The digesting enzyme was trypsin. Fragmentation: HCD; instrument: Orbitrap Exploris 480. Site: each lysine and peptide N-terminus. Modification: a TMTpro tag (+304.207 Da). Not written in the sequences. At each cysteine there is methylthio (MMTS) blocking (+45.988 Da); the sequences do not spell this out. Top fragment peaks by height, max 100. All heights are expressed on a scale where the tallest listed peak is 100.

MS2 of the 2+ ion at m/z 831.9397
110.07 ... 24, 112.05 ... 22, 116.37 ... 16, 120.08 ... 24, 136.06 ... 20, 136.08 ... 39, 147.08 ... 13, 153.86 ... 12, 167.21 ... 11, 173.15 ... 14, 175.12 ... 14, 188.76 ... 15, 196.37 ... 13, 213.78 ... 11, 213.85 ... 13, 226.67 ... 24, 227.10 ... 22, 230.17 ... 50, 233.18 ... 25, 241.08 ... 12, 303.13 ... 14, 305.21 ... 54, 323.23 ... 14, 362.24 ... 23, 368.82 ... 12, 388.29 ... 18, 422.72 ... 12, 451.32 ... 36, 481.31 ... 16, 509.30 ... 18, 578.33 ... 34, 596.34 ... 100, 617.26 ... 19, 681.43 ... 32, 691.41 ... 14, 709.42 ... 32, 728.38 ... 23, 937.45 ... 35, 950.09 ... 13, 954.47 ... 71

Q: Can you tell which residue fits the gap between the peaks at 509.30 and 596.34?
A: The gap is 87.04, which matches serine (S), residue mass 87.03.

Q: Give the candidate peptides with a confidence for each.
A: GFSIPECQK (confidence 98%)

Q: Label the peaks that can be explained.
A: 451.32 is y1 +K, 728.38 is y3 +CQ, 954.47 is y5 +PE, 362.24 is b1 +G, 509.30 is b2 +F, 596.34 is b3 +S, 709.42 is b4 +I, 937.45 is y5-NH3, 578.33 is b3-H2O, 691.41 is b4-H2O, 481.31 is a2, 681.43 is a4, 227.10 is int(PE), 120.08 is immonium F, 305.21 is cleaved tag

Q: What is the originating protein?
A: Citrate synthase, mitochondrial (CS, O75390), residues 95 to 103.